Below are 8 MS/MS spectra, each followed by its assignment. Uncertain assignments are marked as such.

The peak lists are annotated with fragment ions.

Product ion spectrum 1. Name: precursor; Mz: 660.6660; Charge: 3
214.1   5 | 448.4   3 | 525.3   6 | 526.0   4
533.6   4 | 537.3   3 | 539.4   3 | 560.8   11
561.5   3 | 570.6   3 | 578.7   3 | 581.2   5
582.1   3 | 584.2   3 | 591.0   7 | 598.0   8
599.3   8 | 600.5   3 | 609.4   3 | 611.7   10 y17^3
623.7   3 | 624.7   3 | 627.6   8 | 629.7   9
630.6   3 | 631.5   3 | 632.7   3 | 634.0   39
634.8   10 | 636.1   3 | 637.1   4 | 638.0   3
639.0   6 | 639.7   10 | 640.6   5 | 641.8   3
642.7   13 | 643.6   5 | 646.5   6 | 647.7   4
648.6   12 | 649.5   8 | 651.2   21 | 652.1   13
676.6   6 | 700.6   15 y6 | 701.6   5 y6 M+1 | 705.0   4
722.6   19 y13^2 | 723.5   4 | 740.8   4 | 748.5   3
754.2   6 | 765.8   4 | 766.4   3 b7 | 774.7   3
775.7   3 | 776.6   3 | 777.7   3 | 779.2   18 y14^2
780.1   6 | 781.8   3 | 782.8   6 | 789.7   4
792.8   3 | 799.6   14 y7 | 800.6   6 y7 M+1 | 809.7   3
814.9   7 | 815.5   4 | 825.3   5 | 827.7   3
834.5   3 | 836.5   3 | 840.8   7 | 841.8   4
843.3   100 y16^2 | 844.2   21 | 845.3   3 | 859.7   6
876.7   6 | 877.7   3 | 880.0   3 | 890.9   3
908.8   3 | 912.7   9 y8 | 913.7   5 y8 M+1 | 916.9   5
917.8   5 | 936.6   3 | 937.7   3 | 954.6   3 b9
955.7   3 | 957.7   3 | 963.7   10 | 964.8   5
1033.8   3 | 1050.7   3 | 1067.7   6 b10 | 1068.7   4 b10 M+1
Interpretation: FM(ox)GAIDDSTLIVTTVHDK picked at isotope +1 - 0.99
Molecular formula: C86H139N21O30S
Bond coverage: 9 of 17
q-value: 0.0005
Order not shown by the fragments: G3-A4, S8-T9, T13-K18

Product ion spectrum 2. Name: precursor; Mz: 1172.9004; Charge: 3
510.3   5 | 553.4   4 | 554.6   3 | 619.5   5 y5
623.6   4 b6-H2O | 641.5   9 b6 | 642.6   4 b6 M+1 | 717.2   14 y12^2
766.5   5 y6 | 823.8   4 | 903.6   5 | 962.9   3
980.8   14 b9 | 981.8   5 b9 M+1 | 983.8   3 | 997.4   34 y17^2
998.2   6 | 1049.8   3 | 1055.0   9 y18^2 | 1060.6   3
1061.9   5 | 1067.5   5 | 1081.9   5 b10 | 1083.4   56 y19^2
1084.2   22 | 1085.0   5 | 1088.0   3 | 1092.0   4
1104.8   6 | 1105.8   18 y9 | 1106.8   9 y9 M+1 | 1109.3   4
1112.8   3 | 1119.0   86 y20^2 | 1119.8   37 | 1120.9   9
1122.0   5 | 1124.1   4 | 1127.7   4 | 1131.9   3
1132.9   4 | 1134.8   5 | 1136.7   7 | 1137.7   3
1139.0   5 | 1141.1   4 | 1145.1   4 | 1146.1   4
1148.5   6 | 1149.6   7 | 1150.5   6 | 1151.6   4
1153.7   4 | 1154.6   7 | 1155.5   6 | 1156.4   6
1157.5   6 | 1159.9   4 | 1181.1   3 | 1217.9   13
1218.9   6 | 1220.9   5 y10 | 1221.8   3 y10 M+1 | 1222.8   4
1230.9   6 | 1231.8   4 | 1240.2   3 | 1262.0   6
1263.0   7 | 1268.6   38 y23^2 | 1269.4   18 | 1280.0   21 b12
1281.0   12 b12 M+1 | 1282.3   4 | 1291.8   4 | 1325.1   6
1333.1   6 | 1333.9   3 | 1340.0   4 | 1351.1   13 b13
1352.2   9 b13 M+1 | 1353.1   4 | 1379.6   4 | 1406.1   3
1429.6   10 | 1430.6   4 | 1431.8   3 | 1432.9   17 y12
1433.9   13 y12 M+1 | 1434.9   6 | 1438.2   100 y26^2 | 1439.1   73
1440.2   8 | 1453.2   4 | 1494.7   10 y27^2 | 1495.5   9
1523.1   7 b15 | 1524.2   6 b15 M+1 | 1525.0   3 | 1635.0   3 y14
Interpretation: SLVDLLPEITVVAGDPFN(deam)SDPDDPELM(ox)SEEVR picked at isotope +1 - 0.90
Molecular formula: C152H239N35O58S
Bond coverage: 14 of 31
Order not shown by the fragments: S1-L5, P7-I9, P16-N18, S19-D20, P21-D22, P24-L26, S28-R32

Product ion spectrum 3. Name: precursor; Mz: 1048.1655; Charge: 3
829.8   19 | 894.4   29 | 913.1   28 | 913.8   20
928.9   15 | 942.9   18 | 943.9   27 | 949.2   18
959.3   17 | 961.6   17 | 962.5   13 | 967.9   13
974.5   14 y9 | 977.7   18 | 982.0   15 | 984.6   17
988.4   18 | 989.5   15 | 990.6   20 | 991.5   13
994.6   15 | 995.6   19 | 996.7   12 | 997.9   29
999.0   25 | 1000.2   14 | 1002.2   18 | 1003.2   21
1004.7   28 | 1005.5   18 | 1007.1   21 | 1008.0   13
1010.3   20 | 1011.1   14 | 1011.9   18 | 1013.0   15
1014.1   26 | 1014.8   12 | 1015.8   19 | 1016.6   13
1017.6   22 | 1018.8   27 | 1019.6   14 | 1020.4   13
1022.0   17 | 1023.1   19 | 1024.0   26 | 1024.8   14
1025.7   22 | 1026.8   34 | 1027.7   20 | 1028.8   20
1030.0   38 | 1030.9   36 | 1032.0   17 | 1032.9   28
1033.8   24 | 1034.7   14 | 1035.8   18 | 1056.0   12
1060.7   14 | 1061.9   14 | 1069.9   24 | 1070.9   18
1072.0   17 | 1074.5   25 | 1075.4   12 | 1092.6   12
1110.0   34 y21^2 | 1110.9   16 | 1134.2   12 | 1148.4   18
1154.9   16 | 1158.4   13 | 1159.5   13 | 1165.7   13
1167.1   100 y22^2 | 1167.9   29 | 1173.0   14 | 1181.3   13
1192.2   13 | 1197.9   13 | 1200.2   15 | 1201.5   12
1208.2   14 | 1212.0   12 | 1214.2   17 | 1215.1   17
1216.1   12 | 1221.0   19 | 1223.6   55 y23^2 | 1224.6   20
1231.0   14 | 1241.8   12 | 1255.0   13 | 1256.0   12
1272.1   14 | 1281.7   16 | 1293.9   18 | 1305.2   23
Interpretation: ESDSDYINAN(deam)FVESPAFGHSFIATQGPLK - 0.30; else ESDSDYIN(deam)ANFVESPAFGHSFIATQGPLK - 0.15; else ESDSDYINANFVESPAFGHSFIATQ(deam)GPLK - 0.10; else GPIENLLDHLDNPTVNNAWAYATNFTPGS picked at isotope +1 - 0.05

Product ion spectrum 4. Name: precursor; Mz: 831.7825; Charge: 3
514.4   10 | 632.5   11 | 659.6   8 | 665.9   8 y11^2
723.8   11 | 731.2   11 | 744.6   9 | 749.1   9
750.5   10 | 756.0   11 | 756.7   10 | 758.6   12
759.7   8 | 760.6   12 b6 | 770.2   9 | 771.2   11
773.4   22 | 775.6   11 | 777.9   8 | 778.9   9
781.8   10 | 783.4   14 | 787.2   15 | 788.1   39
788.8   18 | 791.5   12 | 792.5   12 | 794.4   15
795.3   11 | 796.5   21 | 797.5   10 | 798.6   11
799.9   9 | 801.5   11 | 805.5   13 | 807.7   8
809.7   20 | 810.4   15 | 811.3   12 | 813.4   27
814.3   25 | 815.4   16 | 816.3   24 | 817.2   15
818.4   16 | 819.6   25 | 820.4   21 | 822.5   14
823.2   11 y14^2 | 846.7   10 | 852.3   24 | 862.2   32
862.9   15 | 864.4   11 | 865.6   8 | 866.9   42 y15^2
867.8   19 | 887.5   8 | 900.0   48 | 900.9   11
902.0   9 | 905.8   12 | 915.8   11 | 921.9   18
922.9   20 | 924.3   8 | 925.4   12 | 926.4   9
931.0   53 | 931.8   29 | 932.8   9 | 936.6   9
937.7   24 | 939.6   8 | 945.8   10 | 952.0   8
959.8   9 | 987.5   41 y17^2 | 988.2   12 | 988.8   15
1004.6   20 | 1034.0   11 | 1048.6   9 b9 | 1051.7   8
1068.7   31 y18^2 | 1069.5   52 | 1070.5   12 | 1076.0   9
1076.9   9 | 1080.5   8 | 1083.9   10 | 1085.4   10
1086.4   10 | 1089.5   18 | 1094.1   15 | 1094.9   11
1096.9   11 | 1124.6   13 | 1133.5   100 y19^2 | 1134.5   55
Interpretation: LLEYLQSNSLSFPVIHNLEFK picked at isotope +2 - 0.35; else LLEYLQSNSLSFPVIHN(deam)LEFK picked at isotope +1 - 0.35; else LLEYLQSN(deam)SLSFPVIHNLEFK picked at isotope +1 - 0.25

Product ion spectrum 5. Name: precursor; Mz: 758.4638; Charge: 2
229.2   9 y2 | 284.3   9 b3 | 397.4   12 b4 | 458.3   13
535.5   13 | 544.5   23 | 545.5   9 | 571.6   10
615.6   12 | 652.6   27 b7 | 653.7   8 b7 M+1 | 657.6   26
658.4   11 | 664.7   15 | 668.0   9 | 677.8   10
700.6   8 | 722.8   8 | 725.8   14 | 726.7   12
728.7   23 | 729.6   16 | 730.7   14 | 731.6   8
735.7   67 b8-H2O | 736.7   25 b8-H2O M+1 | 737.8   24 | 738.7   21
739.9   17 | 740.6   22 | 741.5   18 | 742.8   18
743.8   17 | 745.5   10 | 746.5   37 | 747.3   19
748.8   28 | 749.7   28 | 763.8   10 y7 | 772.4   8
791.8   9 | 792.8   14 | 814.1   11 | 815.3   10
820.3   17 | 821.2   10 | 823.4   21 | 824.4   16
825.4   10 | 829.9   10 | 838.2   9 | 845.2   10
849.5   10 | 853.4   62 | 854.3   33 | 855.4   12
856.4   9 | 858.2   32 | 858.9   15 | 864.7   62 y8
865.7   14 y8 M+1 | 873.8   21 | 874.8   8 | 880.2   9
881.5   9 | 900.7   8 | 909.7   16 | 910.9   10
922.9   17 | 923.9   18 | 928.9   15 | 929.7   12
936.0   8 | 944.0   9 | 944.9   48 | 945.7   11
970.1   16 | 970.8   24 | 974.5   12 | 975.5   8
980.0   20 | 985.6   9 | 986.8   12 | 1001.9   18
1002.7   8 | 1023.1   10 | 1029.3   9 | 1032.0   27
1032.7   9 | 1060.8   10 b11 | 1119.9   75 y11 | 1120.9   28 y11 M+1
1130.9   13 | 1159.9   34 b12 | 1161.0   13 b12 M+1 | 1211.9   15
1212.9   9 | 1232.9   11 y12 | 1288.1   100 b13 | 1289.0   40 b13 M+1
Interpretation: GLILPSATPPLVQPL - 0.98
Molecular formula: C72H122N16O19
Error: +3.8 ppm
Bond coverage: 7 of 14
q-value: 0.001
Order not shown by the fragments: G1-I3, P5-A7, P9-L11, P14-L15

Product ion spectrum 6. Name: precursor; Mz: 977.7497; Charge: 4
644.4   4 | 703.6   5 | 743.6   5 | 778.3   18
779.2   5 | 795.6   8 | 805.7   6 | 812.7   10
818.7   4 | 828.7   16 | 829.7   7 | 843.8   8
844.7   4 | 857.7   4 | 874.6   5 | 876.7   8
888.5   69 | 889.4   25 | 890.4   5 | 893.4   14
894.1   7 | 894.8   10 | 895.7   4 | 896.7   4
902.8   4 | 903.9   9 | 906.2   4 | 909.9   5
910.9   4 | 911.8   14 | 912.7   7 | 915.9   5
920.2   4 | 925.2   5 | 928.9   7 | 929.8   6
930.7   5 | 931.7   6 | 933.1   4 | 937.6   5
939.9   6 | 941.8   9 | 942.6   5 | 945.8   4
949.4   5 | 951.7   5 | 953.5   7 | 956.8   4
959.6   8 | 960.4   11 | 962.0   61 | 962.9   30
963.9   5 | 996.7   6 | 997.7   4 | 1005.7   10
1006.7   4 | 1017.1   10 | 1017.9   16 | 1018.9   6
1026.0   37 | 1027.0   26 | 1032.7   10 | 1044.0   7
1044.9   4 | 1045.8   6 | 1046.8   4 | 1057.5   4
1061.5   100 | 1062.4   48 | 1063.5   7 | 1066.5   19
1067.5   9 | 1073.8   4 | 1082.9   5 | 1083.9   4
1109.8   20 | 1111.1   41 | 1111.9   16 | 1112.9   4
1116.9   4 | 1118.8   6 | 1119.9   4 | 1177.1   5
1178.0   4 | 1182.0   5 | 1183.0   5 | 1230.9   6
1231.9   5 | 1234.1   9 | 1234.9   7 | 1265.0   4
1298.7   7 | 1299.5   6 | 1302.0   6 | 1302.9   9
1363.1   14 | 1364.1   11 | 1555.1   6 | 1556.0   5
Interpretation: no reliable match

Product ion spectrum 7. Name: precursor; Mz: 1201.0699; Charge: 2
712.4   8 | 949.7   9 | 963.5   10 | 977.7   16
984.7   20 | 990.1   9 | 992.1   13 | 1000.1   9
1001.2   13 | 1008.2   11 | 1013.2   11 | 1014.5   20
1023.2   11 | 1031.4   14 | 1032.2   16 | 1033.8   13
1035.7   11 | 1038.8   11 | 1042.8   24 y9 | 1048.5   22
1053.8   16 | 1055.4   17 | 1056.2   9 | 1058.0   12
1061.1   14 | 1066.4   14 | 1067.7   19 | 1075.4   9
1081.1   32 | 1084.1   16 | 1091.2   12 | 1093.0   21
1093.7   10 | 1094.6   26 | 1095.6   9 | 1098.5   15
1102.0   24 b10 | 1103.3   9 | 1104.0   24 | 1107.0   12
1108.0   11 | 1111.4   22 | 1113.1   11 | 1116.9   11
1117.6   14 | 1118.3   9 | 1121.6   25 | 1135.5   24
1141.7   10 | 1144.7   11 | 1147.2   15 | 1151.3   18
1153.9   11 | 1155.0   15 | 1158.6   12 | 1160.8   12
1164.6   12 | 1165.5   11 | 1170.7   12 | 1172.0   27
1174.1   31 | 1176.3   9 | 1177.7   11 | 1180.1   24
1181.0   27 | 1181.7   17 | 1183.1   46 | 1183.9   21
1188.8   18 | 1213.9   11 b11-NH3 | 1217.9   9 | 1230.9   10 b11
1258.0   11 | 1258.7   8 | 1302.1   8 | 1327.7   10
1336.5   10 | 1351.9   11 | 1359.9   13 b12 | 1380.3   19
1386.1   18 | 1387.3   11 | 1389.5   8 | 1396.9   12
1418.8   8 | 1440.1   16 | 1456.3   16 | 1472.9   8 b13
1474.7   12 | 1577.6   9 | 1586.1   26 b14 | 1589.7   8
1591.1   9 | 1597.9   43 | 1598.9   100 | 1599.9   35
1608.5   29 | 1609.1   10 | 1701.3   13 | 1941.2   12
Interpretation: DKLSDVENLSEELIDDFVSAY - 0.60

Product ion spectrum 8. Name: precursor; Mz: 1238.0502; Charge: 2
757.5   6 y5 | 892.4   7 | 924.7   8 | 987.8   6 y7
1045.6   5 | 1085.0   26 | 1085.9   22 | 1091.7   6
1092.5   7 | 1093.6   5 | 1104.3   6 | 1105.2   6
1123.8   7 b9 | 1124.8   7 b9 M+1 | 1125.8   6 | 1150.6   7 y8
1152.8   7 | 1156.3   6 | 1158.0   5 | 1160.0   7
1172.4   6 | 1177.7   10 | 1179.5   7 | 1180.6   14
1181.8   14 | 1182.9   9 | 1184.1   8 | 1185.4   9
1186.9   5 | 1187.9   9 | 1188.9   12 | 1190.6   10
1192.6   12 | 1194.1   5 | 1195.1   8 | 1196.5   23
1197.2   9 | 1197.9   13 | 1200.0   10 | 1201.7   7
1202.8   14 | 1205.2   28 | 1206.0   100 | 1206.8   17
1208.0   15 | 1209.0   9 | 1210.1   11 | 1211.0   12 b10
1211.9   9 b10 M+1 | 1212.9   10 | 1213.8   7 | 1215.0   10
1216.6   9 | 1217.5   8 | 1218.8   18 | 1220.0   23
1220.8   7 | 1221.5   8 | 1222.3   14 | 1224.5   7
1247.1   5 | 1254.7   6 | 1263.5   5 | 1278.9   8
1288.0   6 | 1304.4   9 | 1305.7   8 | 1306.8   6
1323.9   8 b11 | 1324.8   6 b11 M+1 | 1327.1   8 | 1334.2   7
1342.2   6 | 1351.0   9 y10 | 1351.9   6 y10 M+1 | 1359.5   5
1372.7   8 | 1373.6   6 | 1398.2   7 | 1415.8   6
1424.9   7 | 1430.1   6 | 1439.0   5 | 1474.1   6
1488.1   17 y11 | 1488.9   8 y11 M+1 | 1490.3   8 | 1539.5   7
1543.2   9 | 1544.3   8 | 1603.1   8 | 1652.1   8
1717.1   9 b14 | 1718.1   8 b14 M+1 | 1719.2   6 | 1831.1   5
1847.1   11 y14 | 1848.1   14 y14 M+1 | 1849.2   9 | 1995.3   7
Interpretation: YQTSFPVYHSLYDDYNWM(ox)K picked at isotope +2 - 0.60

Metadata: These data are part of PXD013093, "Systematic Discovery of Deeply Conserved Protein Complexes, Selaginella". Taxon: Selaginella moellendorffii. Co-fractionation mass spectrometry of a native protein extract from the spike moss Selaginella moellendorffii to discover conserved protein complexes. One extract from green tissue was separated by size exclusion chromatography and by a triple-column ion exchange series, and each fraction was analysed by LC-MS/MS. The enzyme used for digestion was trypsin. MS instrument: Orbitrap Fusion Lumos. Fragment tolerance: 0.5 m/z.